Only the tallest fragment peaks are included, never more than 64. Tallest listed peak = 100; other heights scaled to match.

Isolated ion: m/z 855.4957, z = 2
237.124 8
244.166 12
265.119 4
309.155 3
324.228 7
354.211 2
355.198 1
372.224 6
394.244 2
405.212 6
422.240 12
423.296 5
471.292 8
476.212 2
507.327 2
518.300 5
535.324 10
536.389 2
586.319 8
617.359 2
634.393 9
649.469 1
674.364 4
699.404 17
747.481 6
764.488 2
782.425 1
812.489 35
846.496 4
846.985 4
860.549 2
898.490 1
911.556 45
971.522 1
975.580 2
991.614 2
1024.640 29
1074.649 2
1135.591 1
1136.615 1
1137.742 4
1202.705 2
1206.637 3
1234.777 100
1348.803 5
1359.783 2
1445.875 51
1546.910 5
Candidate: YTPNPLLVIIDVQPK (firm)
Modified residues: none
Formula: C81H132N18O22
Calculated mass: 1708.9764 Da
Precursor error: +0.3 ppm
Matched intensity: 86%
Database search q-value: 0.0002
Protein: MPN domain-containing protein (BJF96_g1244, A0A366PLS8)
Position in protein: 122-136
Species: Verticillium dahliae
Observed mass: 1708.977 Da
Stretches of unproven order: P3-N4, P5-L6, P14-K15
Peak identities: {"237.12": "a2", "244.17": "y2", "265.12": "b2", "309.16": "int PNP", "324.23": "int PLL", "354.21": "y3-18", "355.20": "y3-17", "372.22": "y3", "422.24": "int PNPL", "423.30": "int PLLV", "471.29": "y4", "476.21": "b4", "535.32": "int PNPLL", "586.32": "y5", "634.39": "int PNPLLV", "649.47": "int PLLVII", "699.40": "y6", "812.49": "y7", "846.50": "precursor-18^2+", "846.99": "precursor-17^2+", "911.56": "y8", "1024.64": "y9", "1234.78": "y11", "1445.88": "y13", "1546.91": "y14"}

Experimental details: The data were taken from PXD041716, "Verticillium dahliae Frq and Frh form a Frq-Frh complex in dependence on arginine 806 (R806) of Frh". The analysed material came from Verticillium dahliae JR2. The study tests whether the clock proteins Frq and Frh of the plant pathogenic fungus Verticillium dahliae form a complex, and whether this depends on arginine 806 of Frh. GFP pull-downs from strains expressing Frh-GFP or Frh(R806H)-GFP were compared with a wild-type control carrying free GFP, in three biological replicates. Experimental condition: strain: JR2; material: mycelium; medium: simulated xylem medium; time: 2 days; extract: GFP pull-down eluate. Enzymatic digestion was performed using trypsin. Instrument used: Q Exactive HF. These are deconvoluted peaks, so an ion of higher charge, the precursor included, can appear at its 1+ m/z.